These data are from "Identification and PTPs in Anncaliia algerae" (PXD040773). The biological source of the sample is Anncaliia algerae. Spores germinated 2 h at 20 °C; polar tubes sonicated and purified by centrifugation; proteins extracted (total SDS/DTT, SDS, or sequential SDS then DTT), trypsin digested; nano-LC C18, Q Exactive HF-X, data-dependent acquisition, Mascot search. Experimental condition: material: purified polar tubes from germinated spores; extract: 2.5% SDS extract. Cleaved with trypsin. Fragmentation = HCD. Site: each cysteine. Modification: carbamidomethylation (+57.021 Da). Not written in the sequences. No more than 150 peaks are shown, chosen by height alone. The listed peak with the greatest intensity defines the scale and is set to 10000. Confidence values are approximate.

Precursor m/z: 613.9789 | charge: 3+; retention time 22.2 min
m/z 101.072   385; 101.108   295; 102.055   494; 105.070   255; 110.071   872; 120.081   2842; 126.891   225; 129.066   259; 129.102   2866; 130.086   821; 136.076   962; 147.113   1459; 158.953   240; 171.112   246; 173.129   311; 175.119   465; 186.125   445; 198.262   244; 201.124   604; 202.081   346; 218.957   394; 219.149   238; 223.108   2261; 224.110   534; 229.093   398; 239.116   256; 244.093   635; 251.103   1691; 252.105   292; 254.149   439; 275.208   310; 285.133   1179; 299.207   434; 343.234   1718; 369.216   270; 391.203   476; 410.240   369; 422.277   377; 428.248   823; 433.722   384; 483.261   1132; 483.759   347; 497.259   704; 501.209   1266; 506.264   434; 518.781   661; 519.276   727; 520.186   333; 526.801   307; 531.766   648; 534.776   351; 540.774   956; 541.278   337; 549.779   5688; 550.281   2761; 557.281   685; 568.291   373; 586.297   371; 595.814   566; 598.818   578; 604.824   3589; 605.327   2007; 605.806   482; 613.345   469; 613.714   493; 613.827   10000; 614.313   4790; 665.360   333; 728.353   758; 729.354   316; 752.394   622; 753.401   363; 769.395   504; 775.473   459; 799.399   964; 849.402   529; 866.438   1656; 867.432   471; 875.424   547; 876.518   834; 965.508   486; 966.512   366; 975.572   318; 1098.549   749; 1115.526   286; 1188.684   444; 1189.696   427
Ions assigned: 101.11 Imm-K, 102.06 Imm-E, 120.08 Imm-F, 129.10 y1-18, 130.09 y1-17, 147.11 y1, 229.09 b2, 275.21 y2, 422.28 y3, 433.72 y7^2+, 483.26 y8^2+, 483.76 y8^2+ isotope, 665.36 y5, 728.35 b6, 729.35 b6 isotope, 752.39 y6, 753.40 y6 isotope, 849.40 y7-17, 866.44 y7, 875.42 b7, 965.51 y8, 966.51 y8 isotope
Sequence: NNKIEEFVNSNEFKK, probability 0.99
Modifications: none
Formula: C81H126N22O27
Error: -0.8 ppm
Share of listed intensity explained: 22%
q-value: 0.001
Protein: Ribosomal protein L13 (H312_01295, A0A059F2R5)
Measured neutral mass: 1838.915 Da
Residues the ladder does not order: K3-E6, N11-E12